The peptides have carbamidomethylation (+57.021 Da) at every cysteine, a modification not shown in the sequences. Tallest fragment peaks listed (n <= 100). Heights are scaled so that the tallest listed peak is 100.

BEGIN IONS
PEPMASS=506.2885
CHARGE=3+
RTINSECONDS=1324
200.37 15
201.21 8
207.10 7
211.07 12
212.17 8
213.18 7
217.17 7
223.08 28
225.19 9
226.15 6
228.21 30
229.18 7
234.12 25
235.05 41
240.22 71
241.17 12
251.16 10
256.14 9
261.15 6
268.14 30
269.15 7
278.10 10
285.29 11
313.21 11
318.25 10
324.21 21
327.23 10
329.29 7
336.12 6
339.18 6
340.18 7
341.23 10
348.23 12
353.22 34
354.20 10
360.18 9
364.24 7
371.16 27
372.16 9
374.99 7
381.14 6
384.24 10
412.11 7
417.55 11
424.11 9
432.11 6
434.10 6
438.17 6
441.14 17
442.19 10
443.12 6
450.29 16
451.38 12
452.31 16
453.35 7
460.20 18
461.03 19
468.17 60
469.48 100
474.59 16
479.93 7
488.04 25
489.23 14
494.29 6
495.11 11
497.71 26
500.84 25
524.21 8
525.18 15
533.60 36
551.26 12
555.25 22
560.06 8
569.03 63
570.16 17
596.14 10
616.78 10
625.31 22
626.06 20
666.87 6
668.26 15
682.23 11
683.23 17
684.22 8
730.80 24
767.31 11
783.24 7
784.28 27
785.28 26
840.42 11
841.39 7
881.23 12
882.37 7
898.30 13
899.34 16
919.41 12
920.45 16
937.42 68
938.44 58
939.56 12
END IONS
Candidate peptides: {"GQ[-17.0265]VLAKPGTITPHSK": "70%", "something else": "30%"}
Measured neutral mass: 1515.844 Da
Marked peaks: 469.48 is y(9)++, 240.22 is a(3), 937.42 is y(9), 569.03 is y(11)++, 468.17 is y(4), 235.05 is y(4)++, 533.60 is y(10)++, 268.14 is b(3), 371.16 is y(3), 234.12 is y(2), 625.31 is y(12)++, 551.26 is y(5)-H2O, 285.29 is y(5)++, 840.42 is y(8), 372.16 is y(3) 13C, 841.39 is y(8) 13C, 783.24 is y(7), 381.14 is b(4), 339.18 is b(7)++, 434.10 is b(5)-H2O

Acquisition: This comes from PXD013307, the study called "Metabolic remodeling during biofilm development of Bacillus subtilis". Biological source: Bacillus subtilis subsp. subtilis NCIB 3610 = ATCC 6051 = DSM 10. Experimental condition: strain: NCIB 3610; material: pellicle biofilm cells; time: 32 h. Protein digestion was performed with trypsin. Fragmentation was carried out by HCD. The fragment scans are low resolution (about ±0.5 m/z).